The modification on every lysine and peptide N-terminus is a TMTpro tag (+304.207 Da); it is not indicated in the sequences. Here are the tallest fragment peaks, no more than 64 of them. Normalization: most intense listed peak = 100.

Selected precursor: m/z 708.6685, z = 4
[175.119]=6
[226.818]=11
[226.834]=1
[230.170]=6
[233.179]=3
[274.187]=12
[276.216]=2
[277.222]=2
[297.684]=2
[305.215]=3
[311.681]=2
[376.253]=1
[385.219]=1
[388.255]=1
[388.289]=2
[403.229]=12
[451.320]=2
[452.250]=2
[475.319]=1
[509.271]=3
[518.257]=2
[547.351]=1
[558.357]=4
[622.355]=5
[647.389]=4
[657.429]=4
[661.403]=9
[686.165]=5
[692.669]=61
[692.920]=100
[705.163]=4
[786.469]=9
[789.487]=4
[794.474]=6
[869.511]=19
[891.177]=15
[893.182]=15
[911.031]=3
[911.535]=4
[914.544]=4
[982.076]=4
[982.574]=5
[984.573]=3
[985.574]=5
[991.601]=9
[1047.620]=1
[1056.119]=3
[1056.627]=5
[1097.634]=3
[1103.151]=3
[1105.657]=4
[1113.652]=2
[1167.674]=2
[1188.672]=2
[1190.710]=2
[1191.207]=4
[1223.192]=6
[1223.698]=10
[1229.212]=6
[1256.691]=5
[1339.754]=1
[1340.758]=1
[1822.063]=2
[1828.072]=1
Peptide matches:
- M[+15.9949]GLVEPLKELFKDEVR 99%
Mass error: +0.0 ppm | Share of listed intensity explained: 60% | Precursor neutral mass: 2830.645 Da | Order taken from the database: P6-K8, E9-L10, F11-K12
Fragment annotation: 175.119 -> y1 | 274.187 -> y2 | 403.229 -> y3 | 518.257 -> y4 | 1097.634 -> y6 | 1339.754 -> y8 | 991.601 -> y11++ | 661.403 -> y11+++ | 1056.119 -> y12++ | 1105.657 -> y13++ | 1190.710 -> y15++ | 452.250 -> b1 | 509.271 -> b2 | 622.355 -> b3 | 385.219 -> y3-H2O | 558.357 -> b3-CH4SO | 657.429 -> b4-CH4SO | 786.469 -> b5-CH4SO | 692.669 -> p-CH4SO++++ | 305.215 -> whole tag | 692.920 -> p-CH4SO++++ isotope | 1056.627 -> y12++ isotope | 1191.207 -> y15++ isotope | 1340.758 -> y8 isotope

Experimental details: Digested with trypsin. Measurements were performed with Orbitrap Fusion Lumos as the instrument.